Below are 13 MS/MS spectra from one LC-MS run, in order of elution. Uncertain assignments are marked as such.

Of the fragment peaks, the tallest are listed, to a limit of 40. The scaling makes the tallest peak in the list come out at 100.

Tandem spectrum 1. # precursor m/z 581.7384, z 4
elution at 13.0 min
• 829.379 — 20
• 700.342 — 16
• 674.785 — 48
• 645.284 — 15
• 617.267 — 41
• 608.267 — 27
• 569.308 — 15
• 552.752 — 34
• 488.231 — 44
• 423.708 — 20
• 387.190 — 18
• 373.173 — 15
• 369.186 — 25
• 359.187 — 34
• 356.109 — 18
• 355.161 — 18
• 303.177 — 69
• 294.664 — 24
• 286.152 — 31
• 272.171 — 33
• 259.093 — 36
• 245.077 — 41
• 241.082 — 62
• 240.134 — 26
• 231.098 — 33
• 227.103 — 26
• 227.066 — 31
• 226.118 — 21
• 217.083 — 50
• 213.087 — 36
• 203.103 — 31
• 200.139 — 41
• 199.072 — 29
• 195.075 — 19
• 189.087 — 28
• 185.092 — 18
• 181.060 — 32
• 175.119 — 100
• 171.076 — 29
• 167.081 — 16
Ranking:
  SEKEDEDE[+14.0157]DEEEEEREQR: unlikely
  SEKEDE[+14.0157]DEDEEEEEREQR: unlikely
  SEKEDED[+14.0157]EDEEEEEREQR: unlikely
  SEKED[+14.0157]EDEDEEEEEREQR: unlikely
The fragments leave the site open.
Neutral mass: 2322.924 Da
Fragment assignments (best match): y1 at 175.119 | y2 at 303.177 | y4^2+ at 294.664 | y5^2+ at 359.187 | y6^2+ at 423.708 | y7^2+ at 488.231 | y8^2+ at 552.752 | y9^2+ at 617.267 | y10^2+ at 674.785 | b2 at 217.083 | y2-17 at 286.152 | y5-17 at 700.342 | y6-17 at 829.379 | y9-18^2+ at 608.267 | b2-18 at 199.072 | a2 at 189.087 | internal ED-18 at 227.066 | internal DE[+14.0157]-28 at 231.098 | internal DE[+14.0157]-18 at 241.082 | internal ED at 245.077 | internal DE[+14.0157] at 259.093 | internal KED-18 at 355.161 | internal KED at 373.173 | internal EKE at 387.190

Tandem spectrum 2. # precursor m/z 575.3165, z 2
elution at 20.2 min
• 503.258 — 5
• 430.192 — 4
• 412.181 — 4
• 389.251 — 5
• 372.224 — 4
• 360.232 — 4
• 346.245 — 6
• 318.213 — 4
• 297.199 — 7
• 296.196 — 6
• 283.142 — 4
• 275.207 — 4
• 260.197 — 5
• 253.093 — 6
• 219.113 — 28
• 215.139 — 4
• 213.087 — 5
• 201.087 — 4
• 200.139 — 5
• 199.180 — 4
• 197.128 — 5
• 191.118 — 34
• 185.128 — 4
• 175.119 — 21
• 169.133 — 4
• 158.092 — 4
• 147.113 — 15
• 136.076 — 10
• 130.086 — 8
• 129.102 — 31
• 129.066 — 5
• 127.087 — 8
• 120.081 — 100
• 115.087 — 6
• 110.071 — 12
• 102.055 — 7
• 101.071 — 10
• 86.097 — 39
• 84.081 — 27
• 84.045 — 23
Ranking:
  FAAGTEAIAK[+43.0058]K: possible
Neutral mass: 1148.618 Da
Fragment assignments: y1 at 147.113 | y2 at 318.213 | y3 at 389.251 | b2 at 219.113 | y1-18 at 129.102 | y1-17 at 130.086 | y3-17 at 372.224 | a2 at 191.118 | internal AG-28 at 101.071 | internal AG at 129.066 | internal AI at 185.128 | internal EA at 201.087 | immonium E-18 at 84.045 | immonium K-17 at 84.081 | immonium L/I at 86.097 | immonium E at 102.055 | immonium F at 120.081

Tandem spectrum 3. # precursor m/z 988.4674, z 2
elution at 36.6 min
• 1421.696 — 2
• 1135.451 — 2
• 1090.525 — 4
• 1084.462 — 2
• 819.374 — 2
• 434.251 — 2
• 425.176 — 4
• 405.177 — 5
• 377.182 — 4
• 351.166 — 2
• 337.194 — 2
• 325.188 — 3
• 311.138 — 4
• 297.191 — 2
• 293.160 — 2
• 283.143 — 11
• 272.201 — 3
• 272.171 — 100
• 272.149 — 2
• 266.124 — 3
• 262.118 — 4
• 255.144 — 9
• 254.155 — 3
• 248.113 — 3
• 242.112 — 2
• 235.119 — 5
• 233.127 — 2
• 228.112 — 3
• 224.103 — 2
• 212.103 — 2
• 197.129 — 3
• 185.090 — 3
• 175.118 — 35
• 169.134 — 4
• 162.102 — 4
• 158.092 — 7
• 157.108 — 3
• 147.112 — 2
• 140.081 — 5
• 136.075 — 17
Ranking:
  YFNPVGAHPSGYIGEDPR: possible
Neutral mass: 1974.920 Da
Fragment assignments: y1 at 175.118 | y2 at 272.171 | b2 at 311.138 | y1-18 at 157.108 | y1-17 at 158.092 | y2-17 at 255.144 | a2 at 283.143 | internal PV-28 at 169.134 | internal PS at 185.090 | internal PV at 197.129 | internal NP at 212.103 | internal PSG-18 at 224.103 | internal HP at 235.119 | internal PSG at 242.112 | internal FN at 262.118 | internal GAH at 266.124 | internal PVGA at 325.188 | internal PSGY at 405.177 | immonium Y at 136.075

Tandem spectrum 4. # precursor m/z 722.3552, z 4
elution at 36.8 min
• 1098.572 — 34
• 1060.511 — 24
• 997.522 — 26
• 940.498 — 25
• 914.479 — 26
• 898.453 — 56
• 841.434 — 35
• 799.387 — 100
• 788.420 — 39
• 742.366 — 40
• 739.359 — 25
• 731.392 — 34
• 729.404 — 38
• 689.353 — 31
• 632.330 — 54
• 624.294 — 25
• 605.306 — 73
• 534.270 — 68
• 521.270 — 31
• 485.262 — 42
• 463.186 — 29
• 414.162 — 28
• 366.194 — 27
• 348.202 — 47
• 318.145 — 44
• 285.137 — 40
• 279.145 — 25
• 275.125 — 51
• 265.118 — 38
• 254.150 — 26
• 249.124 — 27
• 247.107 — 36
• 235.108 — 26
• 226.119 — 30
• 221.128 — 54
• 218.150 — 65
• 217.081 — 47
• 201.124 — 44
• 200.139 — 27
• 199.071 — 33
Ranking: no reliable match
Neutral mass: 2885.392 Da

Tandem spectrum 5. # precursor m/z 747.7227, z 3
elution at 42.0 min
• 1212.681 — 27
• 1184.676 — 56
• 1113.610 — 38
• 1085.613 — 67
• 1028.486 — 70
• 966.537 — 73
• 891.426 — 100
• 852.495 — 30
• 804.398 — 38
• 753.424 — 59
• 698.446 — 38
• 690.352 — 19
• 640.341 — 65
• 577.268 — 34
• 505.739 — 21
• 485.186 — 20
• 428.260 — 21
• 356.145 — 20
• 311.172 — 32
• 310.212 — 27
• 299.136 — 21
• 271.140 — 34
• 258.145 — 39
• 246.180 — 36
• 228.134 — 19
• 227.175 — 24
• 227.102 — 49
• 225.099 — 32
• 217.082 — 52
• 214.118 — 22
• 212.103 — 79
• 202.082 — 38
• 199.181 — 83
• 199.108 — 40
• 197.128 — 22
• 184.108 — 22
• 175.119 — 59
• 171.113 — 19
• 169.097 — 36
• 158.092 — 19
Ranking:
  ASIRPDIVNFVHSNISNNSR as its M+1 isotope: confident
Modified residues: none
Elemental formula: C95H154N32O31
Monoisotopic mass: 2239.1458 Da
Bonds covered: 12 of 19
Neutral mass: 2240.146 Da (M+1 peak)
Fragment assignments: y1 at 175.119 | y5 at 577.268 | y6 at 690.352 | y7 at 804.398 | y8 at 891.426 | y9 at 1028.486 | b4 at 428.260 | b6 at 640.341 | b7 at 753.424 | b8 at 852.495 | b9 at 966.537 | b10 at 1113.610 | b11 at 1212.681 | y1-17 at 158.092 | y9-18^2+ at 505.739 | a10 at 1085.613 | a11 at 1184.676 | internal SN at 202.082 | internal VN at 214.118 | internal HS at 225.099 | internal NI at 228.134

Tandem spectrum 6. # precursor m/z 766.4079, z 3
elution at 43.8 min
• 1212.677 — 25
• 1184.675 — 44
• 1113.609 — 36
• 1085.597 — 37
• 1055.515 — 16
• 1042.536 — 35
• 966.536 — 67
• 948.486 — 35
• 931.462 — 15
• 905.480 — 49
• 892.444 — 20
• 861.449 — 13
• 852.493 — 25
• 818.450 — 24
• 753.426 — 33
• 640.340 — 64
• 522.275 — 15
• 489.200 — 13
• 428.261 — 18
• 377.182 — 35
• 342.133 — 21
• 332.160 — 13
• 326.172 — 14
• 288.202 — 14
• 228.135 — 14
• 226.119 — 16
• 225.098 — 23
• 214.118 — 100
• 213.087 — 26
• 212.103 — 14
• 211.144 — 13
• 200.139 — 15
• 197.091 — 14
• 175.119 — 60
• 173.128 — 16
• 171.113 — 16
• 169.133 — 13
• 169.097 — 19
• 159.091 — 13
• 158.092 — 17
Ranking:
  ASIRPDIVNFVHSNISK[+43.0058]NSR: likely
Neutral mass: 2296.202 Da
Fragment assignments: y1 at 175.119 | y7 at 861.449 | y8 at 948.486 | b4 at 428.261 | b6 at 640.340 | b7 at 753.426 | b8 at 852.493 | b9 at 966.536 | b10 at 1113.609 | b11 at 1212.677 | y1-17 at 158.092 | y8-17 at 931.462 | a11 at 1184.675 | internal PDI at 326.172

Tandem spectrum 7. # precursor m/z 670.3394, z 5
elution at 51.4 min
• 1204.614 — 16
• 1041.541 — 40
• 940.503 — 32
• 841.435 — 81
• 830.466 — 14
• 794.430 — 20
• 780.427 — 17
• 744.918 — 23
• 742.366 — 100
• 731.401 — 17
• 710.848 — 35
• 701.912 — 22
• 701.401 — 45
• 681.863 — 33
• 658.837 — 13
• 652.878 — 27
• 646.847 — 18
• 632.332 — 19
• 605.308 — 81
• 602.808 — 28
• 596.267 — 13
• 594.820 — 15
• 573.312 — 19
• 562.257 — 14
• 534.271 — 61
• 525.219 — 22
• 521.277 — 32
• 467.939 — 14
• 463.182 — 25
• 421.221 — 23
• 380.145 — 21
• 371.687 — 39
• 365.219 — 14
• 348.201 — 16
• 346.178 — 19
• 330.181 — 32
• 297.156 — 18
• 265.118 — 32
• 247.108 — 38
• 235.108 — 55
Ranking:
  FSIK[+57.0215]GQPVHHFVGTSTFSEYTVVHAGC[+57.0215]VAK: unlikely
  FSIKGQPVH[+57.0215]HFVGTSTFSEYTVVHAGC[+57.0215]VAK: unlikely
  FSIKGQPVHH[+57.0215]FVGTSTFSEYTVVHAGC[+57.0215]VAK: unlikely
The fragments leave the site open.
Neutral mass: 3346.661 Da
Fragment assignments (best match): y5 at 534.271 | y6 at 605.308 | y7 at 742.366 | y7^2+ at 371.687 | y8 at 841.435 | y8^2+ at 421.221 | y9 at 940.503 | y10 at 1041.541 | y10^2+ at 521.277 | y11 at 1204.614 | y11^2+ at 602.808 | y13^2+ at 710.848 | b2 at 235.108 | b10^2+ at 594.820 | b3-18 at 330.181 | internal YT-18 at 247.108 | internal YT at 265.118 | internal SEY at 380.145

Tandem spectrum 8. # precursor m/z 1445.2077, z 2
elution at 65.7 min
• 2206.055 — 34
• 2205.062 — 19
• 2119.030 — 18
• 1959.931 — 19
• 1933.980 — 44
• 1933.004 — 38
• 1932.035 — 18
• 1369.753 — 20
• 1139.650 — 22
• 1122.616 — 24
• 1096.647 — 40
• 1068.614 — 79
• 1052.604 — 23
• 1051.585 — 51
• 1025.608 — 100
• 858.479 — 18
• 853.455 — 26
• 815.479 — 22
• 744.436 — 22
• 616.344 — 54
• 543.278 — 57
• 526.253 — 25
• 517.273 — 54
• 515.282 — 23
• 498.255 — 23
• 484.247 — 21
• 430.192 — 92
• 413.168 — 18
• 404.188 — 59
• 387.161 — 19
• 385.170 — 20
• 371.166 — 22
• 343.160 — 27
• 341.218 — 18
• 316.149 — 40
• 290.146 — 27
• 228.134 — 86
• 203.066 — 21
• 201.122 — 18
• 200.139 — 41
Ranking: no confident match
Neutral mass: 2888.401 Da

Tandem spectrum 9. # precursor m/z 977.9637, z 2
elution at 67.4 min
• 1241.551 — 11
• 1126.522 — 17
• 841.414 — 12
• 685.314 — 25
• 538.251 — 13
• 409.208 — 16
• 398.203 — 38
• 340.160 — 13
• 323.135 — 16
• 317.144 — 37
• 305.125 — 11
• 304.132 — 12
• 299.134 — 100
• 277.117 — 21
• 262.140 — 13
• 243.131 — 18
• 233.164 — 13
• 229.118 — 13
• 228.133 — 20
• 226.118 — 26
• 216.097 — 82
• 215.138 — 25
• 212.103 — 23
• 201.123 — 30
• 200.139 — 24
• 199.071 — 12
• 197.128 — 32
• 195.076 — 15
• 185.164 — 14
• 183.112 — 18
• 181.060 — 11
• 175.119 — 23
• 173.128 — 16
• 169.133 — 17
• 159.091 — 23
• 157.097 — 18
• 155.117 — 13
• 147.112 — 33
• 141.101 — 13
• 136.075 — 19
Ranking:
  SQTVIWNGPMGVFEFDK: probable
Modified residues: none
Elemental formula: C90H131N21O26S
Monoisotopic mass: 1953.9295 Da
Precursor error: -8.5 ppm
Bonds covered: 9 of 16
Neutral mass: 1953.913 Da
Fragment assignments: y1 at 147.112 | y2 at 262.140 | y3 at 409.208 | y4 at 538.251 | y5 at 685.314 | y7 at 841.414 | y10 at 1126.522 | b2 at 216.097 | b3 at 317.144 | b2-17 at 199.071 | b3-18 at 299.134 | b4-18 at 398.203 | internal GV at 157.097 | internal TV-28 at 173.128 | internal TV-18 at 183.112 | internal TV at 201.123 | internal FE at 277.117 | immonium W at 159.091

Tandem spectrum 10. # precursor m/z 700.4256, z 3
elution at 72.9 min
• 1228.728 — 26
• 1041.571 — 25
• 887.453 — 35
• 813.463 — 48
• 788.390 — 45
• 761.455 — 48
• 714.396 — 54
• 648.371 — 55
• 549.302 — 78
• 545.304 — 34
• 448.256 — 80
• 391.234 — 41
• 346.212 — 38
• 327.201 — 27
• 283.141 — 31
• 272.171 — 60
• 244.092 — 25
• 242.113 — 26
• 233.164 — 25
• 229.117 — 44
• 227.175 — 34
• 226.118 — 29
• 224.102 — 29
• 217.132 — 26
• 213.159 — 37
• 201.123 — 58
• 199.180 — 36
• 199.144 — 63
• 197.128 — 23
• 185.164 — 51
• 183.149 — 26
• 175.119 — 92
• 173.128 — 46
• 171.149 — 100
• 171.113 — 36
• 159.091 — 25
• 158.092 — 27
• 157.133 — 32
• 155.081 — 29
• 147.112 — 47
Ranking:
  VVFLK[+43.0058]QLPSGLLLVTGPFK: probable
Modified residues: carbamylation on K5
Elemental formula: C102H167N23O24
Monoisotopic mass: 2098.2554 Da
Precursor error: -0.2 ppm
Bonds covered: 9 of 18
Neutral mass: 2098.255 Da
Fragment assignments: y1 at 147.112 | y3 at 391.234 | y4 at 448.256 | y5 at 549.302 | y6 at 648.371 | y7 at 761.455 | y12 at 1228.728 | b2 at 199.144 | b3 at 346.212 | a2 at 171.149 | internal PSG-18 at 224.102 | internal PSG at 242.113

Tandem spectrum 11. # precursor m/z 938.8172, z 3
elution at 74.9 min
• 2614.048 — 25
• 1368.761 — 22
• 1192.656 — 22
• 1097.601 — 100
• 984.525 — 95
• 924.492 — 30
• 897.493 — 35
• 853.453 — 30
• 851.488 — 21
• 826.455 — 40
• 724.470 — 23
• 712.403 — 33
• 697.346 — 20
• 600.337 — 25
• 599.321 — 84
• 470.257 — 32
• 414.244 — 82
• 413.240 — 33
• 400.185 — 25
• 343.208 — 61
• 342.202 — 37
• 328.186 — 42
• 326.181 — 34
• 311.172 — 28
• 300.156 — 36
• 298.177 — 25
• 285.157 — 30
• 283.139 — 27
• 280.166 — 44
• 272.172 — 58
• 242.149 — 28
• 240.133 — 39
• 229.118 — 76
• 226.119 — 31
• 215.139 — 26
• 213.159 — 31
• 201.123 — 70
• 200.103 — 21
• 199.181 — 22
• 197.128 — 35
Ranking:
  ANVDPSLVQEVFFGNVLSANLGQAPAR as its M+1 isotope: likely
  ANVDPSLVEEVFFGNVLSANLGQAPAR: unlikely
Different peptides fit this precursor.
Neutral mass: 2813.430 Da (M+1 peak)
Fragment assignments (best match): y3 at 343.208 | y4 at 414.244 | y6 at 599.321 | y7 at 712.403 | y8 at 826.455 | y9 at 897.493 | y10 at 984.525 | y11 at 1097.601 | b3 at 285.157 | b4 at 400.185 | b7 at 697.346 | b9 at 924.492 | y3-17 at 326.181 | internal QA at 200.103 | internal SL at 201.123 | internal LV at 213.159 | internal EV at 229.118 | internal APA at 240.133 | internal PSL-18 at 280.166 | internal PSL at 298.177

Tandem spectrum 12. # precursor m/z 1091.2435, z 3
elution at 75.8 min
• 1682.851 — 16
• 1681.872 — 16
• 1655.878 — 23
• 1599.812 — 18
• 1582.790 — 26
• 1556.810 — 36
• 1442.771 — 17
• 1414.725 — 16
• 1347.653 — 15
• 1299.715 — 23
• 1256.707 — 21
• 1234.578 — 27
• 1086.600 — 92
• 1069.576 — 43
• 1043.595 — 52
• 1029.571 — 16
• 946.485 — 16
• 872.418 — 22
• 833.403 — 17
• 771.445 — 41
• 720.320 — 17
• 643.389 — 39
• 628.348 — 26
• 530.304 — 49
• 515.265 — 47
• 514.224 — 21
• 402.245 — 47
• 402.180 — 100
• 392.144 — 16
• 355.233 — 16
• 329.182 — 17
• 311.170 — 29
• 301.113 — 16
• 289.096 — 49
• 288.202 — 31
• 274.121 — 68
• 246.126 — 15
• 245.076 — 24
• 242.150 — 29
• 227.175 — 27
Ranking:
  LC[+57.0215]QLLDEFSQILIVNADNVGSK[+43.0058]QLQNIR: probable
Modified residues: carbamidomethylation on C2 and carbamylation on K22
Elemental formula: C141H235N41O46S
Monoisotopic mass: 3270.7031 Da
Precursor error: +1.7 ppm
Bonds covered: 17 of 27
Neutral mass: 3270.709 Da
Fragment assignments: y2 at 288.202 | y3 at 402.245 | y4 at 530.304 | y5 at 643.389 | y6 at 771.445 | y8 at 1029.571 | y9 at 1086.600 | y11 at 1299.715 | y12 at 1414.725 | y14 at 1599.812 | b2 at 274.121 | b3 at 402.180 | b4 at 515.265 | b5 at 628.348 | b7 at 872.418 | b10 at 1234.578 | b11 at 1347.653 | y9-17 at 1069.576 | y14-17 at 1582.790 | y15-17 at 1681.872 | b13-17 at 1556.810 | b14-17 at 1655.878 | a2 at 246.126 | internal LL at 227.175 | internal QL at 242.150 | internal DE at 245.076 | internal C[+57.0215]Q at 289.096 | internal NAD at 301.113 | internal SQI-18 at 311.170 | internal SQI at 329.182 | internal QLL at 355.233 | internal DEF at 392.144

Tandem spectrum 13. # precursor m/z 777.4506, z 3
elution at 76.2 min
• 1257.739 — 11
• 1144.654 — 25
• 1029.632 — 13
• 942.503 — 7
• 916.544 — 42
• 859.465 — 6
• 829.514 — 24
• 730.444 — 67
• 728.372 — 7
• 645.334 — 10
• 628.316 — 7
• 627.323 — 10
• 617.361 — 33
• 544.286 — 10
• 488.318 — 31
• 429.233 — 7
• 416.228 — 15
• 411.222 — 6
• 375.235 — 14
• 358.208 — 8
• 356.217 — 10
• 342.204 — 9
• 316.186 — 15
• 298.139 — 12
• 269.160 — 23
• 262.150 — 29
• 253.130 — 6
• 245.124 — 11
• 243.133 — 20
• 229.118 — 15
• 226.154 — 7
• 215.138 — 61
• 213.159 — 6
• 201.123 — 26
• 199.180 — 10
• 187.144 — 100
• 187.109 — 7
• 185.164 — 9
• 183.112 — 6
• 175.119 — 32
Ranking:
  TITPK[+43.0058]FQTLIDLSVIEILSR: probable
Modified residues: carbamylation on K5
Elemental formula: C106H180N26O32
Monoisotopic mass: 2329.3257 Da
Precursor error: +1.8 ppm
Bonds covered: 14 of 19
Neutral mass: 2329.330 Da
Fragment assignments: y1 at 175.119 | y2 at 262.150 | y3 at 375.235 | y4 at 488.318 | y5 at 617.361 | y6 at 730.444 | y7 at 829.514 | y8 at 916.544 | y9 at 1029.632 | y10 at 1144.654 | y11 at 1257.739 | b2 at 215.138 | b3 at 316.186 | b7 at 859.465 | y2-17 at 245.124 | y3-17 at 358.208 | b8-18 at 942.503 | a2 at 187.144 | internal LS-18 at 183.112 | internal VI-28 at 185.164 | internal SV at 187.109 | internal LS at 201.123 | internal VI at 213.159 | internal ID at 229.118 | internal IE at 243.133 | internal PK[+43.0058] at 269.160 | internal LID at 342.204 | internal IEI at 356.217 | internal PK[+43.0058]F at 416.228 | internal IDLS at 429.233 | internal PK[+43.0058]FQ at 544.286 | internal PK[+43.0058]FQT at 645.334

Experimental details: enzyme=trypsin. Fragmented by HCD.